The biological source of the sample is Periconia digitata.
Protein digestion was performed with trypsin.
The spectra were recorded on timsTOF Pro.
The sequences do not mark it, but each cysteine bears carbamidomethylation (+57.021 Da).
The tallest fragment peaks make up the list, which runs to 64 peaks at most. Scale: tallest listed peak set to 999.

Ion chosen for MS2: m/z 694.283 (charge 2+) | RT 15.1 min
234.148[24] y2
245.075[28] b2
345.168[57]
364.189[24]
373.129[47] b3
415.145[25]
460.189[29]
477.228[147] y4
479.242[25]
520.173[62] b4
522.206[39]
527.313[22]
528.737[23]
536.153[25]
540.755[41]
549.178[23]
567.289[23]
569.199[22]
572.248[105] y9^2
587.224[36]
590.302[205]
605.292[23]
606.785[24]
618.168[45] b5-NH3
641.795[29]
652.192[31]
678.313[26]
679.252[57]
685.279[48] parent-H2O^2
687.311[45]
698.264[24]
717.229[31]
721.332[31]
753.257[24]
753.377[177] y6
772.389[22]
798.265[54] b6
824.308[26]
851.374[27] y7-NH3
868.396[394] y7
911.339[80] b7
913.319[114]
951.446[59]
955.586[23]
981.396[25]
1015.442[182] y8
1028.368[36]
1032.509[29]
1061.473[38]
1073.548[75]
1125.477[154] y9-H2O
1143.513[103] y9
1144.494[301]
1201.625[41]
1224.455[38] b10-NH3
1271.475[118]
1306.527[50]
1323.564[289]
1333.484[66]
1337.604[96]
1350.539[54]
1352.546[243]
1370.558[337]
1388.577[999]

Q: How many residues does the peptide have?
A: It has 11 residues.

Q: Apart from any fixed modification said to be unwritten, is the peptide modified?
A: Yes. Present: oxidation on M4.

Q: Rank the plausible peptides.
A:
  DEQM(+15.99)DYLNESK (99%)

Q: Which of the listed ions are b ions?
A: b2, b3, b4, b6 and b7.

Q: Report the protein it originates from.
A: Histidine kinase/HSP90-like ATPase domain-containing protein (PDIGIT_LOCUS8746, A0A9W4XS87), residues 179 to 189.

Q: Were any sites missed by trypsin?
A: There are none.

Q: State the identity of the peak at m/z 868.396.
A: That's y7 at m/z 868.396, in other words the last 7 residues (DYLNESK), charge 1+.